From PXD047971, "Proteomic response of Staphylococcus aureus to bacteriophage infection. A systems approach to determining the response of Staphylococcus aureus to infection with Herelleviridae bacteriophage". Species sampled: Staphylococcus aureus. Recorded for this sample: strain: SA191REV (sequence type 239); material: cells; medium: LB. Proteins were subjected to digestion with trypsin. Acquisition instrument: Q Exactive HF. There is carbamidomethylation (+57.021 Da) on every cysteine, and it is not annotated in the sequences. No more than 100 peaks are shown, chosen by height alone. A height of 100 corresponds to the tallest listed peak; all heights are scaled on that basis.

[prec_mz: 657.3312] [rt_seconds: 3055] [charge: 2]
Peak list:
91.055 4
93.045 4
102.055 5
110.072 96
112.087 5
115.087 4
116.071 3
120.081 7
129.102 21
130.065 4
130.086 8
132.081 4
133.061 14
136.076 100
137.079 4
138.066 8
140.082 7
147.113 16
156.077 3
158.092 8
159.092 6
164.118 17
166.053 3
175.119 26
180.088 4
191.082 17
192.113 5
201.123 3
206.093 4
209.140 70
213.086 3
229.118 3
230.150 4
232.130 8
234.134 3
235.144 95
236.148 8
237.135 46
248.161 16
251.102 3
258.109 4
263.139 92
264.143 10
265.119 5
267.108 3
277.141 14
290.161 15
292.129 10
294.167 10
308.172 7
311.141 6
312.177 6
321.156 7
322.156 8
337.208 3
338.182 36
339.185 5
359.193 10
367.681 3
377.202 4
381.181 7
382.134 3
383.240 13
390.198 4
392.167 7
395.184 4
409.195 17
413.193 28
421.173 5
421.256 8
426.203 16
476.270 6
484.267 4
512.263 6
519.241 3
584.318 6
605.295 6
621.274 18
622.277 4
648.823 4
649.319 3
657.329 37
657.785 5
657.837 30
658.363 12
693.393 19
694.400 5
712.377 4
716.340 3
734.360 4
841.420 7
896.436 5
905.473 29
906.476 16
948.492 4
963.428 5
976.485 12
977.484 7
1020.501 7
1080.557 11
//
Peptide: HRDPDILEYR (confidence 99%)
Elemental formula: C57H88N18O18 | Theoretical neutral mass: 1312.6524 Da | Error: -3.5 ppm | Bonds covered: 6 of 9 | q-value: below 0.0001 | Observed mass: 1312.648 Da
Ions assigned:
ion	m/z
y1	175.12
y2	338.18
y5	693.39
y7	905.47
y8	1020.50
b2	294.17
b3	409.20
b5	621.27
b5++	311.14
b6	734.36
b6++	367.68
b8	976.49
y1-NH3	158.09
y2-NH3	321.16
b2-NH3	277.14
b3-NH3	392.17
a8	948.49
precursor-NH3++	648.82
precursor++	657.33
E immonium	102.06
H immonium	110.07
R-NH3 immonium	112.09
Y immonium	136.08
Y immonium isotope	137.08
y2 isotope	339.19
b5 isotope	622.28
precursor-NH3++ isotope	649.32
y5 isotope	694.40
y7 isotope	906.48
b8 isotope	977.48